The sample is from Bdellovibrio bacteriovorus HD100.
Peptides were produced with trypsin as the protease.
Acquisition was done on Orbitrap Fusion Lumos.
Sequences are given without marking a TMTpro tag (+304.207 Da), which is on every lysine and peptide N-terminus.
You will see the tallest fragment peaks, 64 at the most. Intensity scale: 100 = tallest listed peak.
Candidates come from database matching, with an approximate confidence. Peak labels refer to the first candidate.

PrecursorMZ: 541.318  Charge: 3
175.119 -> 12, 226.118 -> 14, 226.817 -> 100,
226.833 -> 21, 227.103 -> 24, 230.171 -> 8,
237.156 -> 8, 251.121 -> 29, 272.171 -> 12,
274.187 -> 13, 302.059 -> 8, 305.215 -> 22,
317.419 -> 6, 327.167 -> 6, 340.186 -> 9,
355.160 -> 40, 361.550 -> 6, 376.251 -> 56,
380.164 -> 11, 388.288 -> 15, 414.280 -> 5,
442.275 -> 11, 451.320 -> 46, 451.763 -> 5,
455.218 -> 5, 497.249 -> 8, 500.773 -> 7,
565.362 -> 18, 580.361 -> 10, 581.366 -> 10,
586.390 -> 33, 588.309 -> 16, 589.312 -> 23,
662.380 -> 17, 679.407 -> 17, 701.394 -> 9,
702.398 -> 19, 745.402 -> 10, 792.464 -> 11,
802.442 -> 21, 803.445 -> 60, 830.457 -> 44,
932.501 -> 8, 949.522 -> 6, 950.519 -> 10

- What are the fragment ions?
  376.251,b1
451.320,y1
830.457,b5
586.390,b3
305.215,tag ion
565.362,y2
662.380,y3-NH3
679.407,y3
340.186,int. PIE

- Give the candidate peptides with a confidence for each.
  {"APIEDINNK": "99%"}

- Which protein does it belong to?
  General secretion pathway protein D (gspD, Q6MMM9), residues 88 to 96.

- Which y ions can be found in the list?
  y1, y2 and y3.

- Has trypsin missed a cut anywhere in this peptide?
  No missed sites.

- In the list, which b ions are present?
  b1, b3 and b5.